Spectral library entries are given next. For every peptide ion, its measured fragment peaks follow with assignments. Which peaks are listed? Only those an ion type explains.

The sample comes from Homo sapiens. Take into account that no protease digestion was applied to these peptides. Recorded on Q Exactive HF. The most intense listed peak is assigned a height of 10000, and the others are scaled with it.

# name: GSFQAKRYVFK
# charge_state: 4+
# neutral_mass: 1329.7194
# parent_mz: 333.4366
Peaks
Mz 520.31 Int 1700 (y_8^2+)
Mz 511.80 Int 2223 (y_8-NH3^2+)
Mz 456.28 Int 2942 (y_7^2+)
Mz 425.24 Int 1052 (y_10^3+)
Mz 396.23 Int 3634 (y_9^3+)
Mz 347.21 Int 1189 (y_8^3+)
Mz 294.18 Int 835 (y_2)
Mz 147.11 Int 2167 (y_1)
Mz 145.06 Int 1149 (b_2)
Mz 130.09 Int 1854 (y_1-NH3)
Mz 129.10 Int 4074 (y_1-H2O)
Mz 120.08 Int 10000 (imm. F)
Mz 117.07 Int 1899 (a_2)
Conf.: 99%

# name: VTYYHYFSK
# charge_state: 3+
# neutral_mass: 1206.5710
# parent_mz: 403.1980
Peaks
Mz 844.41 Int 3832 (y_6)
Mz 681.34 Int 2982 (y_5)
Mz 544.27 Int 2524 (y_4)
Mz 422.70 Int 2143 (y_6^2+)
Mz 381.21 Int 2650 (y_3)
Mz 173.13 Int 4087 (a_2)
Mz 147.11 Int 3923 (y_1)
Mz 136.08 Int 10000 (imm. Y)
Mz 130.09 Int 3563 (y_1-NH3)
Mz 129.10 Int 8634 (y_1-H2O)
Mz 120.08 Int 4456 (imm. F)
Mz 110.07 Int 4932 (imm. H)
Mz 84.08 Int 6500 (imm. K-NH3)
Conf.: 99%

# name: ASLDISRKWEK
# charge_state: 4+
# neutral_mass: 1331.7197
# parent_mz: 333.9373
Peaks
Mz 531.29 Int 10000 (y_8^2+)
Mz 522.78 Int 2060 (y_8-NH3^2+)
Mz 522.28 Int 1668 (y_8-H2O^2+)
Mz 473.78 Int 2726 (y_7^2+)
Mz 417.24 Int 1407 (y_6^2+)
Mz 159.08 Int 1705 (b_2)
Mz 147.11 Int 3908 (y_1)
Mz 131.08 Int 2651 (a_2)
Mz 130.09 Int 2807 (y_1-NH3)
Mz 129.10 Int 9235 (y_1-H2O)
Conf.: 99%

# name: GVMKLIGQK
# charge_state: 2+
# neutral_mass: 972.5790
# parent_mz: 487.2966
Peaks
Mz 817.49 Int 846 (y_7)
Mz 686.45 Int 933 (y_6)
Mz 558.36 Int 934 (y_5)
Mz 445.28 Int 748 (y_4)
Mz 409.25 Int 581 (y_7^2+)
Mz 332.19 Int 664 (y_3)
Mz 260.14 Int 668 (a_3)
Mz 171.11 Int 605 (internal-IG)
Mz 157.10 Int 1085 (b_2)
Mz 147.11 Int 2527 (y_1)
Mz 130.09 Int 974 (y_1-NH3)
Mz 129.10 Int 10000 (a_2)
Mz 104.05 Int 2769 (imm. M)
Mz 86.10 Int 7725 (imm. L/I)
Mz 84.08 Int 4448 (imm. K-NH3)
Mz 84.04 Int 1256 (imm. Q-NH3)
Mz 72.08 Int 3743 (imm. V)
Conf.: 99%